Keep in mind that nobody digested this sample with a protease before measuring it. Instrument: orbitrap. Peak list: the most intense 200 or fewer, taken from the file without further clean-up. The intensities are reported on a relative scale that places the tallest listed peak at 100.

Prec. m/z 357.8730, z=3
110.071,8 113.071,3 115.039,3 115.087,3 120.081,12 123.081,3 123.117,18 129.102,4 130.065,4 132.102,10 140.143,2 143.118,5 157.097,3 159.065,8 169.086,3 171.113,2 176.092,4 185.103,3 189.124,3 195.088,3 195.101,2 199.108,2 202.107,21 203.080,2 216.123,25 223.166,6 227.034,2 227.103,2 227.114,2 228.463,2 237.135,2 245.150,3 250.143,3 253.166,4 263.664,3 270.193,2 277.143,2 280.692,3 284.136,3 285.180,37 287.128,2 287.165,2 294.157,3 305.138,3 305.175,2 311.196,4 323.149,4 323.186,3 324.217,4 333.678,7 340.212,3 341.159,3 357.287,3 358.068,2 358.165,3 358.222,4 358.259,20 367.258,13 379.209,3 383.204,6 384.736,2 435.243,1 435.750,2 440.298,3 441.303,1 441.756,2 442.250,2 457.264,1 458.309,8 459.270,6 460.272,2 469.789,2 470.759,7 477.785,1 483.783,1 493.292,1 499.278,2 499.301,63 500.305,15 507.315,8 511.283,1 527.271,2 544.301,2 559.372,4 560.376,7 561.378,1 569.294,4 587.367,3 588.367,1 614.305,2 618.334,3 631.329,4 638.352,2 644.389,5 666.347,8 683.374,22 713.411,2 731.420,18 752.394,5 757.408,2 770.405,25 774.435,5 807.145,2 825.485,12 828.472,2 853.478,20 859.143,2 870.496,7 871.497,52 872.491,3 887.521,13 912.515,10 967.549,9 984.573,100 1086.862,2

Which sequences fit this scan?
- SPRSWRLGL | 0.99

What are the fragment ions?
* 132.102 = y1+
* 189.124 = y2+
* 458.309 = y4+
* 644.389 = y5+
* 731.420 = y6+
* 887.521 = y7+
* 984.573 = y8+
* 614.305 = b5+
* 770.405 = b6+
* 442.250 = b7++
* 470.759 = b8++
* 171.113 = y2-H2O+
* 440.298 = y4-H2O+
* 713.411 = y6-H2O+
* 870.496 = y7-NH3+
* 435.750 = y7-NH3++
* 967.549 = y8-NH3+
* 483.783 = y8-H2O++
* 323.186 = b3-H2O+
* 752.394 = b6-H2O+
* 157.097 = a2+
* 527.271 = int(PRSW)
* 683.374 = int(PRSWR)
* 441.303 = y4-H2O+ iso1